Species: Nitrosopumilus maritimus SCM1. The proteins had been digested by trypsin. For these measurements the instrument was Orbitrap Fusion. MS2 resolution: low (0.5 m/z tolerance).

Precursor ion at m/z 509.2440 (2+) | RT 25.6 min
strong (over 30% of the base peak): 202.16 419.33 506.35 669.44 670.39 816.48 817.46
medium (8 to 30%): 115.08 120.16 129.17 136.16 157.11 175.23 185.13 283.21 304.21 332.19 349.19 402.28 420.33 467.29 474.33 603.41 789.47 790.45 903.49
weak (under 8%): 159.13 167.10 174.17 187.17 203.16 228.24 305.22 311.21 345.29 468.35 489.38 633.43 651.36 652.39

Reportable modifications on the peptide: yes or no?
No, none to report.

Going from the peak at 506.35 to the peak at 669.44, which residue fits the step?
Here the gap is 163.09, a match for tyrosine (Y) with its residue mass of 163.06.

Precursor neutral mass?
It comes to 1016.473 Da, via (m/z − 1.00728) × 2.

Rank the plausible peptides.
SNFYSPFR
Confidence: very strong, 99%

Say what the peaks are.
120.16: imm F | 136.16: imm Y | 157.11: y1-H2O | 174.17: a2 | 175.23: y1 | 185.13: b2-NH3 | 202.16: b2 | 304.21: y2-H2O | 332.19: b3-NH3 | 349.19: b3 | 402.28: y3-NH3 | 419.33: y3 | 420.33: y3 M+1 | 489.38: y4-NH3 | 506.35: y4 | 651.36: y5-H2O | 669.44: y5 | 670.39: y5 M+1 | 816.48: y6 | 817.46: y6 M+1

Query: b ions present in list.
b2 and b3.

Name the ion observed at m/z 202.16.
The m/z 202.16 peak is b2, meaning the first 2 residues (SN), charge 1+.

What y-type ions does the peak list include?
y1, y3, y4, y5 and y6.

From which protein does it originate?
Delta-aminolevulinic acid dehydratase (Nmar_0509, A9A1Z2), residues 199 to 206.